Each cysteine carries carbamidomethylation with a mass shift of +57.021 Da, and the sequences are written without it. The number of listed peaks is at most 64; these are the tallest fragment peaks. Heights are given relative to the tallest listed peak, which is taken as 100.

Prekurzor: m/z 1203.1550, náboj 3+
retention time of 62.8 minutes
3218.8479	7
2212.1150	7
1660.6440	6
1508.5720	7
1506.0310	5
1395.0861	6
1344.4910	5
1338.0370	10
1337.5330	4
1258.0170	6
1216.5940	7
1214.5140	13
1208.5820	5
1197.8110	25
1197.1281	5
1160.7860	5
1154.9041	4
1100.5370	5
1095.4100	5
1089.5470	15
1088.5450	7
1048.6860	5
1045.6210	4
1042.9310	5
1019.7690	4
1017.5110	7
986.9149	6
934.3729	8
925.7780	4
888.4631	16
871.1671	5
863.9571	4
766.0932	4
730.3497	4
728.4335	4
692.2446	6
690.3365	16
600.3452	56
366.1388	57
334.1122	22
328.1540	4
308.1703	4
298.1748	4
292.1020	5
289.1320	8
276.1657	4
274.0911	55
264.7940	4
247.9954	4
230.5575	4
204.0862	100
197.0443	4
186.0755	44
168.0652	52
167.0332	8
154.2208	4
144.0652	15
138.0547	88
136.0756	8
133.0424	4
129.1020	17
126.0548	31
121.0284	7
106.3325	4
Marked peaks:
mz,ion
276.1657,y2
600.3452,y5
728.4335,y6
888.4631,y7
1017.5110,y8
1088.5450,y9
1216.5940,y10
690.3365,y11(2+)
986.9149,y16(2+)
1337.5330,y21(2+)
289.1320,b2
692.2446,b5
934.3729,b7
1344.4910,b10
1197.1281,prec-18(3+)
133.0424,imm. C(cam)
136.0756,imm. Y
1338.0370,y21(2+) isotope
Assignment: KCQCDELCSYYQSCCADYQAECKPQVTR (good, 90%)
Modifications: only the fixed ones
Molecular formula: C145H223N43O53S6
Precursor error: +0.9 ppm
Bonds covered: 13 of 27
Observed mass: 3606.443 Da
Residues whose order the peaks leave open: K1-C2, Q3-D5, E6-L7, C8-Y10, Y11-Q12, S13-D17, P24-V26, T27-R28

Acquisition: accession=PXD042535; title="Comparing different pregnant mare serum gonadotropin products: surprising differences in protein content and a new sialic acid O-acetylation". Organism(s): Equus caballus. The sample: material: pregnant mare serum gonadotropin product; product: company D. The protease here was trypsin. Which instrument? Q Exactive.